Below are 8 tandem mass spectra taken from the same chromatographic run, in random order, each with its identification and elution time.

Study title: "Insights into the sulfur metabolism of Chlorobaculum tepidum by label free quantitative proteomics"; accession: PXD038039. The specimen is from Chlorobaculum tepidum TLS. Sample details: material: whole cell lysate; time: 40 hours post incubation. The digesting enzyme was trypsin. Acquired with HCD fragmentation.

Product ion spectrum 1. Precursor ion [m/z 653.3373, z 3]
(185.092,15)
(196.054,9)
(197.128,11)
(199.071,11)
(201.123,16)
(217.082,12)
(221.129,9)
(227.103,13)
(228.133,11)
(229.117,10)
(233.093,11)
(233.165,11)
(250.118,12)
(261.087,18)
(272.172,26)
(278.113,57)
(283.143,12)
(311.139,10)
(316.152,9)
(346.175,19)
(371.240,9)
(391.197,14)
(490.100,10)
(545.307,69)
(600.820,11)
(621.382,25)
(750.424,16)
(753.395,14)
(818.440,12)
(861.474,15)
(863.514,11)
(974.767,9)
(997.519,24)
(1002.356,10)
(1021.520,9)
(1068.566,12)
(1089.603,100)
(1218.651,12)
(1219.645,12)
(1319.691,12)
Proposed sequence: YNLFTTEPELEHLVPR
How sure: 99%
Peak annotations: 197.128 -> internal VP, 227.103 -> internal EP, 228.133 -> internal NL, 250.118 -> a2, 261.087 -> b2-NH3, 272.172 -> y2, 278.113 -> b2, 371.240 -> y3, 391.197 -> b3, 545.307 -> y9++, 600.820 -> y10-H2O++, 621.382 -> y5, 750.424 -> y6, 863.514 -> y7, 1089.603 -> y9, 1218.651 -> y10, 1219.645 -> y10 isotope, 1319.691 -> y11
Retention time: 153.6 min

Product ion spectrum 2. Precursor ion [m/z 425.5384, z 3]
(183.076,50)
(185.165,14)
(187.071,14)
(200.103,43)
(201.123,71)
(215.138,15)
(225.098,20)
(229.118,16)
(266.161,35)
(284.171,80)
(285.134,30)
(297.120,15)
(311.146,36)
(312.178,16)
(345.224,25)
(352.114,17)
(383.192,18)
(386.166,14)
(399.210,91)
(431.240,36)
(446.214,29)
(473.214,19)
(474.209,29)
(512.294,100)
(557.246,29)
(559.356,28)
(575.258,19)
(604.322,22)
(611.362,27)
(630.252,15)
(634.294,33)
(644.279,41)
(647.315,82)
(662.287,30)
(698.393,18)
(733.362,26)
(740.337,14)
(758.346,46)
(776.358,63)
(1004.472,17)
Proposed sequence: AQADIESEFHK
How sure: 99%
Peak annotations: 183.076 -> b2-NH3, 200.103 -> b2, 266.161 -> y2-H2O, 284.171 -> y2, 386.166 -> b4, 431.240 -> y3, 647.315 -> y5, 758.346 -> y6-H2O, 776.358 -> y6, 1004.472 -> y8
Retention time: 63.9 min

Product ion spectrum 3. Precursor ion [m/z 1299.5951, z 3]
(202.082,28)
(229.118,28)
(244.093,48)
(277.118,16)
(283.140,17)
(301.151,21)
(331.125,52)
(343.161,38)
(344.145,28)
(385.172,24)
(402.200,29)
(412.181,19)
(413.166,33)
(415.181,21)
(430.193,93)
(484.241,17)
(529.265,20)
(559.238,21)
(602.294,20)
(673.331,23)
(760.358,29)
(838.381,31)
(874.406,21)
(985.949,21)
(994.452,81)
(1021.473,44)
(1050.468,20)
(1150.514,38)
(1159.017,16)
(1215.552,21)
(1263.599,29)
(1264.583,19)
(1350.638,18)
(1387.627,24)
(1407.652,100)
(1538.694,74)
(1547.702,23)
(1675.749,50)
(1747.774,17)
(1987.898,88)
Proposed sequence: VSNEVEFFTALDDLAEEPGSAHMGSLEFNSATYYR
How sure: 99%
Peak annotations: 202.082 -> internal SN, 229.118 -> internal EV, 244.093 -> internal NE, 277.118 -> internal EF, 283.140 -> b3-H2O, 301.151 -> b3, 331.125 -> internal SNE, 343.161 -> internal NEV, 344.145 -> internal LDD, 402.200 -> a4, 412.181 -> b4-H2O, 413.166 -> b4-NH3, 415.181 -> internal ALDD, 430.193 -> b4, 529.265 -> b5, 602.294 -> y4, 673.331 -> y5, 760.358 -> y6, 838.381 -> y14++, 874.406 -> y7, 994.452 -> y18++, 1021.473 -> y8, 1050.468 -> y19-NH3++, 1150.514 -> y9, 1159.017 -> y21++, 1215.552 -> y22++, 1263.599 -> y10, 1350.638 -> y11, 1407.652 -> y12, 1538.694 -> y13, 1675.749 -> y14, 1987.898 -> y18
Retention time: 177.6 min

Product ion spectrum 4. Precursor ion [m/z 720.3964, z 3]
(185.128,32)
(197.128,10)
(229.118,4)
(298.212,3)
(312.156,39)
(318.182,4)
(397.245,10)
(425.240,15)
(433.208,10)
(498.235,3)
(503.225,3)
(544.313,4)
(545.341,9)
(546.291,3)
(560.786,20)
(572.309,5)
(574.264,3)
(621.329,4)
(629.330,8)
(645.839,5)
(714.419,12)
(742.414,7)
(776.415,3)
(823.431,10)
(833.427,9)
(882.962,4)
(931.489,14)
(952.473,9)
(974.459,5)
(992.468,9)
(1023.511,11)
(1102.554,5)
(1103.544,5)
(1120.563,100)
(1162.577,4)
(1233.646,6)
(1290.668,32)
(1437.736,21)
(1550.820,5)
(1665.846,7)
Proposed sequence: ALIPVDLFGLPAEYDRLEK
How sure: 99%
Peak annotations: 185.128 -> b2, 197.128 -> internal PV, 229.118 -> internal DL, 298.212 -> b3, 312.156 -> internal PVD, 318.182 -> internal LFG, 425.240 -> internal IPVD, 433.208 -> internal DLFG, 545.341 -> y4, 560.786 -> y9++, 572.309 -> internal PVDLF, 621.329 -> y16+++, 629.330 -> internal PVDLFG, 645.839 -> y11++, 823.431 -> y6, 833.427 -> y14++, 882.962 -> y15++, 931.489 -> y16++, 952.473 -> y7, 1023.511 -> y8, 1102.554 -> y9-H2O, 1103.544 -> y9-NH3, 1120.563 -> y9, 1233.646 -> y10, 1290.668 -> y11, 1437.736 -> y12, 1550.820 -> y13, 1665.846 -> y14
Retention time: 177.7 min

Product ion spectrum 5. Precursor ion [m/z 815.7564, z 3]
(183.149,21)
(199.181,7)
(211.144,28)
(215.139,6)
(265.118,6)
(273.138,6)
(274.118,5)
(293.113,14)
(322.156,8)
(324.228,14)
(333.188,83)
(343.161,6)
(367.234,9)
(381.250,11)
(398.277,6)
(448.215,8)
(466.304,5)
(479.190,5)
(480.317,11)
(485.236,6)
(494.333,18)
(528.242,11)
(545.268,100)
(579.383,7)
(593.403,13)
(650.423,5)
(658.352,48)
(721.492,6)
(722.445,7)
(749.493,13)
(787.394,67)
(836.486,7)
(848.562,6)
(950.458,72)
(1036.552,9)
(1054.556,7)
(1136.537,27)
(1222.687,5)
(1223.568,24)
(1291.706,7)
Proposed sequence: VGVPILGLVENMSWYELPDGTR
How sure: 99%
Peak annotations: 183.149 -> internal PI-CO, 211.144 -> internal PI, 265.118 -> internal YE-CO, 273.138 -> y5++, 274.118 -> internal SW, 293.113 -> internal YE, 324.228 -> internal PIL, 333.188 -> y3, 343.161 -> internal VEN, 367.234 -> internal GVPI, 381.250 -> internal PILG, 448.215 -> y4, 466.304 -> b5, 479.190 -> internal WYE, 494.333 -> internal PILGL, 528.242 -> y5-NH3, 545.268 -> y5, 579.383 -> b6, 593.403 -> internal PILGLV, 658.352 -> y6, 721.492 -> a8, 749.493 -> b8, 787.394 -> y7, 848.562 -> b9, 950.458 -> y8, 1136.537 -> y9, 1222.687 -> b12, 1223.568 -> y10, 1291.706 -> b13-H2O
Retention time: 189.1 min

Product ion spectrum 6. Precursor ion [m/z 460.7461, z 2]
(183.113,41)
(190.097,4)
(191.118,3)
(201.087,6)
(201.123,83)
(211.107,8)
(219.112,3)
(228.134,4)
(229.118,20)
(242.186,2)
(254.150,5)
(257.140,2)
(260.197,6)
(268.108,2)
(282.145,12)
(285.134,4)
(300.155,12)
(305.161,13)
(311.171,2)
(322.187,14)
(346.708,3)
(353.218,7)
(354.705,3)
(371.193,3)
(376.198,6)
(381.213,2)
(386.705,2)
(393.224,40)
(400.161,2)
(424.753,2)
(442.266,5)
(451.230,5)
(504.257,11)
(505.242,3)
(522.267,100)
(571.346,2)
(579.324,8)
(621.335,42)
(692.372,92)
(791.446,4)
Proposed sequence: EVAVEAFR
How sure: 99%
Peak annotations: 191.118 -> internal AF-CO, 201.087 -> internal EA, 201.123 -> a2, 211.107 -> b2-H2O, 219.112 -> internal AF, 229.118 -> b2, 282.145 -> b3-H2O, 300.155 -> b3, 305.161 -> y2-NH3, 311.171 -> y5++, 322.187 -> y2, 371.193 -> internal AVEA, 376.198 -> y3-NH3, 381.213 -> b4-H2O, 393.224 -> y3, 504.257 -> y4-H2O, 505.242 -> y4-NH3, 522.267 -> y4, 621.335 -> y5, 692.372 -> y6, 791.446 -> y7
Retention time: 77.9 min

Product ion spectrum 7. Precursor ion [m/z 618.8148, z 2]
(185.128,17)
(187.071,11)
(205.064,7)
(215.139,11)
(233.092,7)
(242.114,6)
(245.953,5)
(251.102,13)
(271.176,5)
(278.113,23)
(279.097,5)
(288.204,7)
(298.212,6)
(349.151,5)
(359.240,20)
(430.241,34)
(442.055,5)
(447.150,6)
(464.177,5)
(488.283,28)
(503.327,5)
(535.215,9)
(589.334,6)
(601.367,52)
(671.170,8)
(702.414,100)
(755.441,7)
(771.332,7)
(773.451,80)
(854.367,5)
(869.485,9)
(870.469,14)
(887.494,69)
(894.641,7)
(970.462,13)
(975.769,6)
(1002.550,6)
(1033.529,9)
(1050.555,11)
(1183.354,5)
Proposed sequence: ADYNATIEALR
How sure: 99%
Peak annotations: 185.128 -> internal AL, 187.071 -> b2, 215.139 -> internal TI, 251.102 -> internal DY-CO, 271.176 -> y2-NH3, 278.113 -> internal YN, 279.097 -> internal DY, 288.204 -> y2, 349.151 -> internal YNA, 359.240 -> y3, 447.150 -> b4-NH3, 464.177 -> b4, 488.283 -> y4, 535.215 -> b5, 601.367 -> y5, 702.414 -> y6, 755.441 -> y7-H2O, 773.451 -> y7, 869.485 -> y8-H2O, 870.469 -> y8-NH3, 887.494 -> y8, 1033.529 -> y9-NH3, 1050.555 -> y9
Retention time: 93.8 min

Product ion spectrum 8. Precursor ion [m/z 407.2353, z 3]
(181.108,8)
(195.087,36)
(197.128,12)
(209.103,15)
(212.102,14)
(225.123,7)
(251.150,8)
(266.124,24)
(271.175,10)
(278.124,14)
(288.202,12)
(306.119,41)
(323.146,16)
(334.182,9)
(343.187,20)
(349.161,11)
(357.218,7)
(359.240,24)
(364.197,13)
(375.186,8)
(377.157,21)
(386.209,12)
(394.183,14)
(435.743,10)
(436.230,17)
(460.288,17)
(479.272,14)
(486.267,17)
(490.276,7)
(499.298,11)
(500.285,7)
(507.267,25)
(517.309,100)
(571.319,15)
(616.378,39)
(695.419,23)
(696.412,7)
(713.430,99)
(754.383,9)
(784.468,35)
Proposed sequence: LQGHAPVGTAIR
How sure: 99%
Peak annotations: 181.108 -> internal HA-CO, 195.087 -> internal GH, 197.128 -> internal PV, 209.103 -> internal HA, 225.123 -> b2-NH3, 266.124 -> internal GHA, 271.175 -> a3, 288.202 -> y2, 323.146 -> internal QGH, 357.218 -> y7++, 359.240 -> y3, 394.183 -> internal QGHA, 436.230 -> b4, 460.288 -> y4, 479.272 -> a5, 499.298 -> y5-H2O, 500.285 -> y5-NH3, 507.267 -> b5, 517.309 -> y5, 616.378 -> y6, 695.419 -> y7-H2O, 713.430 -> y7, 784.468 -> y8
Retention time: 61.3 min